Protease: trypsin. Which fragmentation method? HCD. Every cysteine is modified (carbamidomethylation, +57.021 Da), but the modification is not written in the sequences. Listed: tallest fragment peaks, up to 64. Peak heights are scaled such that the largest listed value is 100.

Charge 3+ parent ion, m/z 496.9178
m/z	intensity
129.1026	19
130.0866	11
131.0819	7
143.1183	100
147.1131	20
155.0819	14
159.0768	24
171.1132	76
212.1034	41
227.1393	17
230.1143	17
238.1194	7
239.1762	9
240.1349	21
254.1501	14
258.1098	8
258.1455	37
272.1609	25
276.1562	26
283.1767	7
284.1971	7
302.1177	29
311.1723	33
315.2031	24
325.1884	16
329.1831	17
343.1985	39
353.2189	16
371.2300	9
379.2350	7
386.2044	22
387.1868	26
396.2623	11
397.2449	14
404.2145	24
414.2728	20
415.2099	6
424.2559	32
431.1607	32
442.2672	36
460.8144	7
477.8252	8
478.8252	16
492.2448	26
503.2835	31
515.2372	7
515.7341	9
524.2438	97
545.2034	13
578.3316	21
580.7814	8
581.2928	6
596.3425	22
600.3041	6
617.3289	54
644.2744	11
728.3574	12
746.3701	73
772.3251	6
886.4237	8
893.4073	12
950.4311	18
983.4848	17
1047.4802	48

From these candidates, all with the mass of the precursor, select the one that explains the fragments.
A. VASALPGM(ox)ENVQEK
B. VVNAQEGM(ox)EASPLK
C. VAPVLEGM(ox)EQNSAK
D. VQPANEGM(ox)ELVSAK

Answer: A
b and y ions with a match: 16 for A, 1 for B, 2 for C and 2 for D.

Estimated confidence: 99%
Peak labels: 147.1131 [y1], 276.1562 [y2], 404.2145 [y3], 503.2835 [y4], 617.3289 [y5], 746.3701 [y6], 893.4073 [y7], 950.4311 [y8], 1047.4802 [y9], 524.2438 [y9(2+)], 580.7814 [y10(2+)], 171.1132 [b2], 258.1455 [b3], 329.1831 [b4], 442.2672 [b5], 596.3425 [b7], 129.1026 [y1-H2O], 130.0866 [y1-NH3], 386.2044 [y3-H2O], 387.1868 [y3-NH3], 600.3041 [y5-NH3], 728.3574 [y6-H2O], 886.4237 [y8-CH4SO], 983.4848 [y9-CH4SO], 492.2448 [y9-CH4SO(2+)], 515.2372 [y9-H2O(2+)], 515.7341 [y9-NH3(2+)], 240.1349 [b3-H2O], 311.1723 [b4-H2O], 424.2559 [b5-H2O], 578.3316 [b7-H2O], 143.1183 [a2], 414.2728 [a5], 131.0819 [AS-CO internal], 155.0819 [PG internal], 159.0768 [AS internal], 212.1034 [ASA-H2O internal], 230.1143 [ASA internal], 254.1501 [SAL-H2O internal], 258.1098 [QE internal], 272.1609 [SAL internal], 302.1177 [PGM(ox) internal], 343.1985 [ASAL internal], 431.1607 [PGM(ox)E internal], 545.2034 [PGM(ox)EN internal], 644.2744 [PGM(ox)ENV internal]